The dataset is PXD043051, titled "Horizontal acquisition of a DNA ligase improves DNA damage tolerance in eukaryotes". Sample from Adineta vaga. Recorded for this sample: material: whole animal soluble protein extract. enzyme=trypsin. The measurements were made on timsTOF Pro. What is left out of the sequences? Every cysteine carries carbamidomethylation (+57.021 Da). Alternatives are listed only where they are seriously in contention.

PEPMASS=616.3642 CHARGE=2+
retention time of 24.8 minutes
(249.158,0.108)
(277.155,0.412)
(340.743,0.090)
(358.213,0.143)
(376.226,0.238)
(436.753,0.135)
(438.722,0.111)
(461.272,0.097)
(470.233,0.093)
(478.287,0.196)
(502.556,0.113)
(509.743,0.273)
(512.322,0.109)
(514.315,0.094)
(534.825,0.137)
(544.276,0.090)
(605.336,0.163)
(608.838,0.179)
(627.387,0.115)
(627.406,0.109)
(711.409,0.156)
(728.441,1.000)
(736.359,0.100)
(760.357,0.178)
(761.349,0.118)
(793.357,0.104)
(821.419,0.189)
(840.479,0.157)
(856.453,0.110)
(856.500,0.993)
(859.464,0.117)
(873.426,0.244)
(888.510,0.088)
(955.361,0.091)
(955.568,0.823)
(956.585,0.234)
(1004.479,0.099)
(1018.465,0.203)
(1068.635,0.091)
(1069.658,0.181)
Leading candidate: YLVQTLRPNK
Match confidence: firm
Mass error: +4.4 ppm
Share of listed intensity explained: 56%
Precursor neutral mass: 1230.714 Da
Residues whose order the peaks leave open: P8-K10
Ion assignments: 249.16 is a2 | 277.16 is b2 | 358.21 is y3 | 376.23 is b3 | 478.29 is y8^2 | 514.32 is y4 | 534.83 is y9^2 | 605.34 is b5 | 627.39 is y5 | 711.41 is y6-NH3 | 728.44 is y6 | 856.50 is y7 | 955.57 is y8 | 1068.64 is y9